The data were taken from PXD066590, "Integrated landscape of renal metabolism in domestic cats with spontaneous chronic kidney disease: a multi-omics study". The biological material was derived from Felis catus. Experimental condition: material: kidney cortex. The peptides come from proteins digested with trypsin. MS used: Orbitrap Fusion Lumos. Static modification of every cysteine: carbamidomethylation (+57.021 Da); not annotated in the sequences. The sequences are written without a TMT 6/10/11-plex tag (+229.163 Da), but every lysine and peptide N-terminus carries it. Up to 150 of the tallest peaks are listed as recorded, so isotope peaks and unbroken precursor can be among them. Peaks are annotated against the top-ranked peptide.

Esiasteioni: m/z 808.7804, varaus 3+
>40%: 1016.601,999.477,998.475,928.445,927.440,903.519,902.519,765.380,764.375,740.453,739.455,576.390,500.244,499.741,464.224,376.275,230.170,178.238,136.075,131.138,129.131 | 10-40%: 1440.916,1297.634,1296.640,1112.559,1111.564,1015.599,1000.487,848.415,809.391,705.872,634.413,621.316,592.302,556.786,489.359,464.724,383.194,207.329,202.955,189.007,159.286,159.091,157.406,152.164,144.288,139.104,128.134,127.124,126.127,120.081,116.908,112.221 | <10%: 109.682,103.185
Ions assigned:
  376.275 y1 +K
  489.359 y2 +L
  576.390 y3 +S
  739.455 y4 +Y
  902.519 y5 +Y
  1015.599 y6 +I
  764.375 b4
  927.440 b5 +Y
  998.475 b6 +A
  1111.564 b7 +L
  1296.640 b9 +AN
  136.075 imm. Y
  230.170 tag ion
  126.127 tag reporter
  127.124 tag reporter
  128.134 tag reporter
  129.131 tag reporter
  131.138 tag reporter
  740.453 y4 iso1
  765.380 b4 iso1
  903.519 y5 iso1
  928.445 b5 iso1
  999.477 b6 iso1
  1000.487 b6 iso2
  1112.559 b7 iso1
  1297.634 b9 iso1
Rank 1: NYQEYALANIIYYSLK - 0.99
Modifications: only the fixed ones
Calculated monoisotopic mass: 2423.3142 Da
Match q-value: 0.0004
Stretches of unproven order: N1-E4, A8-N9